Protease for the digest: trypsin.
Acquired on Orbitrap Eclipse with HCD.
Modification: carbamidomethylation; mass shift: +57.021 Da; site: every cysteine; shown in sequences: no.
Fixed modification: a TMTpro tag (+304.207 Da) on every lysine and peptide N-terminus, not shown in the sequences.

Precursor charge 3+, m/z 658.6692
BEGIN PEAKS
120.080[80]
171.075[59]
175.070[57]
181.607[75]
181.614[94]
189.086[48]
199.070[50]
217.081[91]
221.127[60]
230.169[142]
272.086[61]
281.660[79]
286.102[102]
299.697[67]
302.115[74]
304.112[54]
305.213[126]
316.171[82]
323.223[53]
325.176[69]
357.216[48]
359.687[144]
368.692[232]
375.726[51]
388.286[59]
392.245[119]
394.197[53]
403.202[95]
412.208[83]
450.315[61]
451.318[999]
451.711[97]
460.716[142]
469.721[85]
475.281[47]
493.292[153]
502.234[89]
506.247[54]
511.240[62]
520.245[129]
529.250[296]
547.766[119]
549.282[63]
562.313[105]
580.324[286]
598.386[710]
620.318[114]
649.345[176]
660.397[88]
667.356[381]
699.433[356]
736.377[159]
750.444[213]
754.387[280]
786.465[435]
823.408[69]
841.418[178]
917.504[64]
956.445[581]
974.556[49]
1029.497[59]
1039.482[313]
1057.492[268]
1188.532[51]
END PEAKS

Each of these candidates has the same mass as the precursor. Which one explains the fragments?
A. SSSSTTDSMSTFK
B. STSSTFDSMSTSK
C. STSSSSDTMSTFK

Result: C, STSSSSDTMSTFK. How many b and y ions does each candidate match? 10 for A, 5 for B and 15 for C.

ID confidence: confident, 99%
Fragment ions: Imm-F = 120.080, int TS-H2O = 171.075, int SS = 175.070, int TS = 189.086, int DT-H2O = 199.070, int DT = 217.081, int SDT-H2O = 286.102, y2²⁺ = 299.697, int SDT = 304.112, tag ion = 305.213, b1 = 392.245, y1 = 451.318, b2-H2O = 475.281, b2 = 493.292, b3-H2O = 562.313, b3 = 580.324, y2 = 598.386, b4-H2O = 649.345, b4 = 667.356, y3 = 699.433, b5-H2O = 736.377, b5 = 754.387, y4 = 786.465, b6-H2O = 823.408, b6 = 841.418, y5 = 917.504, b7 = 956.445, a8 = 1029.497, b8-H2O = 1039.482, b8 = 1057.492, b9 = 1188.532